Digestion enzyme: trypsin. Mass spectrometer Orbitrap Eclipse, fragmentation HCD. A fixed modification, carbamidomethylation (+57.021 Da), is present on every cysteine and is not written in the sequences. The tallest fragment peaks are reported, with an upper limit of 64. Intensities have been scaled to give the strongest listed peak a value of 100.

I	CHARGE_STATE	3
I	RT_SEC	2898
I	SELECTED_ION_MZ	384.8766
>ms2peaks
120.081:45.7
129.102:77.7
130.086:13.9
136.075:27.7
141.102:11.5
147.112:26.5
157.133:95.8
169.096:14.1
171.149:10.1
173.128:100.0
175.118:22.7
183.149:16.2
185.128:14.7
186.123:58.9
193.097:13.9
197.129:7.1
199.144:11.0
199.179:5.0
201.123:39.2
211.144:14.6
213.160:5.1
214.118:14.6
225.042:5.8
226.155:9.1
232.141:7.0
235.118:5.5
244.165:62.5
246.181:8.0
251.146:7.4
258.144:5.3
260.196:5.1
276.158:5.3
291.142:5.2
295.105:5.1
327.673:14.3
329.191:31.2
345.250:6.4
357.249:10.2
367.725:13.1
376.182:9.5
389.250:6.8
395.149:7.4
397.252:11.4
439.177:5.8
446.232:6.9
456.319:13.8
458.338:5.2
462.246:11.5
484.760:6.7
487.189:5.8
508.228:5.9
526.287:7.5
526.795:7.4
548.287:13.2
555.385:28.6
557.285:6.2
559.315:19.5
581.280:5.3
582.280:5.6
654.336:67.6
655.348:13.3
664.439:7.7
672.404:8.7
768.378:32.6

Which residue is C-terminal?
K = lysine.

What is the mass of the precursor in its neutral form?
That works out to 1151.608 Da: (m/z − 1.00728) × 3.

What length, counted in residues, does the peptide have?
Number of residues: 10.

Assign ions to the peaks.
147.112 y1 +K
260.196 y2 +L
397.252 y3 +H
557.285 y4 +C
654.336 y5 +P
327.673 y5^2
768.378 y6 +N
185.128 b2 +AI
129.102 y1-18
130.086 y1-17
376.182 y6-17^2
157.133 a2
244.165 a3
395.149 internal PCH
508.228 internal PCHL

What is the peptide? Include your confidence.
AISLNPCHLK - 0.99

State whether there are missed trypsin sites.
No.